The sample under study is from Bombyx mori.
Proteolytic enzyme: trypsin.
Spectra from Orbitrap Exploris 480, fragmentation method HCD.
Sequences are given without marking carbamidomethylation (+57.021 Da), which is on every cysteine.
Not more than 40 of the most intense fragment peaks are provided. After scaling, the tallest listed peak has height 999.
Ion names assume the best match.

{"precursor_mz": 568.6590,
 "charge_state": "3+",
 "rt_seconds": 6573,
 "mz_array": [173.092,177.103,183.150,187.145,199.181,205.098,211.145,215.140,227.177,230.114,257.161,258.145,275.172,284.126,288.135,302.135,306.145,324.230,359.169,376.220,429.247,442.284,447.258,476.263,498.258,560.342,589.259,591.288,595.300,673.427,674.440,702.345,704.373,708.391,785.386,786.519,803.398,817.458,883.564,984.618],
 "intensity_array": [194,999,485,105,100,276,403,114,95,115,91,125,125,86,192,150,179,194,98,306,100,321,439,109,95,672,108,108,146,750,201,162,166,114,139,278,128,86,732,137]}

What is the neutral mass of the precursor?
1702.955 Da = 3 × (m/z − 1.00728).

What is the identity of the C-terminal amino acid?
Residue: lysine (K).

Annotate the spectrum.
y2 +QK 275.172; y3 +T 376.220; y4 +A 447.258; y5 +L 560.342; y6 +I 673.427; y8 +PL 883.564; y8(2+) 442.284; y9 +T 984.618; b2 +GF 205.098; b3 +T 306.145; y2-H2O 257.161; y2-NH3 258.145; y4-H2O 429.247; b3-H2O 288.135; b4-H2O 359.169; b6-H2O 589.259; b7-H2O 702.345; b8-H2O 803.398; a2 177.103; internal-TA 173.092; internal-PL-CO 183.150; internal-TL-CO 187.145; internal-LI-CO 199.181; internal-PL 211.145; internal-TL 215.140; internal-LI 227.177; internal-TQ 230.114; internal-TAE-H2O 284.126; internal-TAE 302.135; internal-PLI 324.230

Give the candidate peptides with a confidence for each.
#1 GFTAETLTPLILATQK 99%